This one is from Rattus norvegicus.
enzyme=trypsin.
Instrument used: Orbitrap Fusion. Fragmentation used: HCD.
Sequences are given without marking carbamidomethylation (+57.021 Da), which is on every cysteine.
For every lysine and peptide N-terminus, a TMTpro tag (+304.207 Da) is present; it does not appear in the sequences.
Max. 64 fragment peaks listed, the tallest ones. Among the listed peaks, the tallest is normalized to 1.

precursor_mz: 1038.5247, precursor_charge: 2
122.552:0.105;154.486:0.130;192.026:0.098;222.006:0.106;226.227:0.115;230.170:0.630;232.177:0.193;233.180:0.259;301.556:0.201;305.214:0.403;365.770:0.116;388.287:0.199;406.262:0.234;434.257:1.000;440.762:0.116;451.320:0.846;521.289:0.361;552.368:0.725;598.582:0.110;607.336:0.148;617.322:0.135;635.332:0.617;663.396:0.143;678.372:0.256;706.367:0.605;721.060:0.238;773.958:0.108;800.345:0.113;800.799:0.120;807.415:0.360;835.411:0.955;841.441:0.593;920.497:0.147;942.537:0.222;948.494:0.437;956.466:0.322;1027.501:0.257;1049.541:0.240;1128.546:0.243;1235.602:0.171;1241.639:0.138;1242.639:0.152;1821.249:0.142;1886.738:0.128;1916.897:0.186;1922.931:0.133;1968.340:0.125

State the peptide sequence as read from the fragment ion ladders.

Precursor record: m/z 1038.5247 | charge 2+ | neutral mass 2075.035 Da.

Beginning at water plus a proton (19.018), read the y ions from the C-terminus:
y1 451.320: +432.302 = K(+304.21)
y2 552.368: +101.048 = T
y4 841.441: +289.073 = a gap that could be C(+57.02) + E
y5 956.466: +115.025 = D
y6 1027.501: +71.035 = A
y7 1128.546: +101.045 = T
y8 1241.639: +113.093 = L/I
Subtracting the last y ion from MH+: 834.40 = a stretch that the mass alone does not identify

From a start of one proton (1.007), the b ions read from the N-terminal end:
b1 434.257: +433.250 = E with the terminal +304.21
b2 521.289: +87.032 = S
b3 635.332: +114.043 = N
b4 706.367: +71.035 = A
b5 835.411: +129.044 = E
b6 948.494: +113.083 = L/I
b7 1049.541: +101.047 = T
b 1235.602: +186.061 = a gap that could be W, or A + D, or E + G

What the steps support is ESNAELTAD(289.073 Da)TK; they leave the rest open. I and L are not distinguished.

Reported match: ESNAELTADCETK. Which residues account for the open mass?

C(cam)E weighs 289.073, for the gap of 289.073.
Calculated mass 2075.034 Da; observed 2075.035 Da.

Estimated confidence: 0.99
Assignments: 434.257 = b1, 835.411 = b5, 451.320 = y1, 552.368 = y2, 635.332 = b3, 706.367 = b4, 841.441 = y4, 948.494 = b6, 305.214 = whole tag, 521.289 = b2, 807.415 = a5, 956.466 = y5, 1027.501 = y6, 678.372 = a4, 1128.546 = y7, 1049.541 = b7, 406.262 = a1, 1235.602 = b9, 1242.639 = y8+i, 607.336 = a3, 920.497 = a6, 663.396 = y3-H2O, 1241.639 = y8, 617.322 = b3-H2O